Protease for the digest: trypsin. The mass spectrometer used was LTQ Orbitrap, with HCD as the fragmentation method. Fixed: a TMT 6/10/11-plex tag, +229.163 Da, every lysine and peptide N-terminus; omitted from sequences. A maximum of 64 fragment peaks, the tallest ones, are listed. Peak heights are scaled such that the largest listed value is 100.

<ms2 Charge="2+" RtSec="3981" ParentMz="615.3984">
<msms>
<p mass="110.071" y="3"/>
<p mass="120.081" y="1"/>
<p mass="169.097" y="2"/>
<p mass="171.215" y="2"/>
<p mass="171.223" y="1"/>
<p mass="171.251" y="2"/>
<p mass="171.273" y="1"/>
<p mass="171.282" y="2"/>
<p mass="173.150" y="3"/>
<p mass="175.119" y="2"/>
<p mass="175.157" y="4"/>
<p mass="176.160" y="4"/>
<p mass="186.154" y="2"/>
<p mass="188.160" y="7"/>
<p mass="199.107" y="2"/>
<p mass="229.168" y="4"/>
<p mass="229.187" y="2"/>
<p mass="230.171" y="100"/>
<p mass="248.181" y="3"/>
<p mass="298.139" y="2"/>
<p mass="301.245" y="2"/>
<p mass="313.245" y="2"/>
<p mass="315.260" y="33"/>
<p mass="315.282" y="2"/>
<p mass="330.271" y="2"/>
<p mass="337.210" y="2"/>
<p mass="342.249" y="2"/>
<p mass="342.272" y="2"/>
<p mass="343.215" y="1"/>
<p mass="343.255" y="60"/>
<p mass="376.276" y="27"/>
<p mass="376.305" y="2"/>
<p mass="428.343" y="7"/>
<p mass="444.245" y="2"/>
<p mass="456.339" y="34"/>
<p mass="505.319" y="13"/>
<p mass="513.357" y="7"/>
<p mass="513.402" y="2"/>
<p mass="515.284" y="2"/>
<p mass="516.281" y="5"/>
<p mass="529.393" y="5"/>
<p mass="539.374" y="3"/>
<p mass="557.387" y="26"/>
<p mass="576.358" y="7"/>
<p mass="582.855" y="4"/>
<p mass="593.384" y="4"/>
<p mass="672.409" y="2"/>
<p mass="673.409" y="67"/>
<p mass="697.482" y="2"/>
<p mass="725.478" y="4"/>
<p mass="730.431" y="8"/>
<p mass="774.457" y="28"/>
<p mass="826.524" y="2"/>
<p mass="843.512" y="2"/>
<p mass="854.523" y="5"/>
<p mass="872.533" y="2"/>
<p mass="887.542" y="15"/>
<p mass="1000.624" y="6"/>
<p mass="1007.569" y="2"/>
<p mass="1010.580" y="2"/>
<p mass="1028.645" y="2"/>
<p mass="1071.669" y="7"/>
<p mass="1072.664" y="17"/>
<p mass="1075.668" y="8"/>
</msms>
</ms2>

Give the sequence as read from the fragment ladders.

Taking the precursor at m/z 615.3984 with its charge of 2+, we get a neutral mass of 1228.782 Da.

Reading the y ions from the C-terminus, with water plus a proton (19.018) as the start:
y1 376.276: +357.258 = K(+229.16)
y2 505.319: +129.043 = E
y3 576.358: +71.039 = A
y4 673.409: +97.051 = P
y5 774.457: +101.048 = T
y6 887.542: +113.085 = L/I
Mass difference, last y ion to MH+: 342.25 = L/I with the terminal +229.16

b ladder, read from the N-terminal end, beginning with a proton (1.007):
b1 343.255: +342.248 = L/I with the terminal +229.16
b2 456.339: +113.084 = L/I
b3 557.387: +101.048 = T
b5 725.478: +168.091 = possibly A + P
b6 854.523: +129.045 = E
Difference between MH+ less water and the last b ion: 357.26 = K(+229.16)

LITPAEK matches; calculated mass 1228.780 Da. The mass differences alone cannot distinguish L from I.

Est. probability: 99%
Ion assignments:
* 376.276 = y1+
* 505.319 = y2+
* 576.358 = y3+
* 673.409 = y4+
* 337.210 = y4++
* 774.457 = y5+
* 887.542 = y6+
* 343.255 = b1+
* 456.339 = b2+
* 557.387 = b3+
* 725.478 = b5+
* 854.523 = b6+
* 539.374 = b3-H2O+
* 315.260 = a1+
* 428.343 = a2+
* 529.393 = a3+
* 697.482 = a5+
* 826.524 = a6+
* 169.097 = int PA
* 199.107 = int TP
* 298.139 = int PAE
* 230.171 = whole tag